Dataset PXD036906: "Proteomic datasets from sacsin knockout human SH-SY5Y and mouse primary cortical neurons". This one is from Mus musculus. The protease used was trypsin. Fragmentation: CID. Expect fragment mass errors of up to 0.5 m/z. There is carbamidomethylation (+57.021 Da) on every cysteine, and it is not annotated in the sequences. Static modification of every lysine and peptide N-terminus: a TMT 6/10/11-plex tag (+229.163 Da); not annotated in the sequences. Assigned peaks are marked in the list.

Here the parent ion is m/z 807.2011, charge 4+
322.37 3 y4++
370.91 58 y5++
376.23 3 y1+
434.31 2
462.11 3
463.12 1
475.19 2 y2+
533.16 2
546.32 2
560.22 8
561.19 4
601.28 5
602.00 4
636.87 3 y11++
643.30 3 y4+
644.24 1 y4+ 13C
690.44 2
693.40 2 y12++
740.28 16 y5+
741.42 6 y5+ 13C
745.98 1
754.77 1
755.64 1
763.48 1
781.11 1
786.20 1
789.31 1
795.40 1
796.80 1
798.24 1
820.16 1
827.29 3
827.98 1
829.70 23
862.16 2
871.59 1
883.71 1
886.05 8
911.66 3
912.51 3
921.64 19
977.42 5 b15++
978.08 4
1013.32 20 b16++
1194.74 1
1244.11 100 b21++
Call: GTLQQFVDNFFQSVLAPGHAVPPAVK (fairly confident)
Precursor error: +0.0 ppm
Intensity explained: 66%
Residues whose order the peaks leave open: G1-V14, P17-V21, P23-A24